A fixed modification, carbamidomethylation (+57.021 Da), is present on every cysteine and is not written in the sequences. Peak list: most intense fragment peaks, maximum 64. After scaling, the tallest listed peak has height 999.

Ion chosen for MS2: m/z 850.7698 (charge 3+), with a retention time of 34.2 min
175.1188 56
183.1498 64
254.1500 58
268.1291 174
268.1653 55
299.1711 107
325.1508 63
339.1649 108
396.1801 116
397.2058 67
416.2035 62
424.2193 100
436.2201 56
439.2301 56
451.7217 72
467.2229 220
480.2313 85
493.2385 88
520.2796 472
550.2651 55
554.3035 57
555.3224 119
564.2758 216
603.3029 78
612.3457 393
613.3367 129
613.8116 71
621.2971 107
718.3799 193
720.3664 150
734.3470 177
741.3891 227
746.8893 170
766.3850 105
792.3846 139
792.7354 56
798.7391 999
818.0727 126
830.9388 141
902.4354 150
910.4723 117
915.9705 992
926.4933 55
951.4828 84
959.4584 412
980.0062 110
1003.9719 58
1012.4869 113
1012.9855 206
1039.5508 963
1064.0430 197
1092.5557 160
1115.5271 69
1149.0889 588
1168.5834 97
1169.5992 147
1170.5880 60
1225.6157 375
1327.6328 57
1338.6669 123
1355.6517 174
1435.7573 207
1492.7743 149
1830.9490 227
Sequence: VGPP[Oxidation]GPAGAP[Oxidation]GPAGPLGEP[Oxidation]GKEGPP[Oxidation]GLR (70%)
Neutral mass: 2549.288 Da
Peak labels:
- 175.1188: y_1
- 254.1500: b_3
- 268.1291: int(GPP[Oxidation])
- 268.1653: int(GPL)
- 299.1711: int(P[Oxidation]GK)
- 325.1508: int(GPP[Oxidation]G)
- 339.1649: int(P[Oxidation]GPA)
- 397.2058: int(PLGE)
- 424.2193: b_5
- 436.2201: int(PP[Oxidation]GPA)
- 467.2229: int(P[Oxidation]GPAGA)
- 493.2385: int(PP[Oxidation]GPAG)
- 520.2796: y_10^2
- 555.3224: y_5
- 612.3457: y_6
- 718.3799: y_14^2
- 720.3664: b_9
- 741.3891: y_7
- 746.8893: y_15^2
- 766.3850: y_25^3
- 798.7391: y_26^3
- 830.9388: y_17^2
- 915.9705: y_19^2
- 951.4828: y_20^2
- 980.0062: y_21^2
- 1039.5508: y_10
- 1064.0430: y_23^2
- 1092.5557: y_24^2
- 1149.0889: y_25^2
- 1168.5834: y_11
- 1225.6157: y_12
- 1435.7573: y_14
- 1492.7743: y_15
- 1830.9490: y_19

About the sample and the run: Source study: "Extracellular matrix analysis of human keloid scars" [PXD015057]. Sample: Homo sapiens. Experimental condition: material: dermis (de-epithelialized skin); extract: 4 M guanidine hydrochloride (integral ECM fraction). The sample was digested using trypsin. MS/MS acquired on Q Exactive.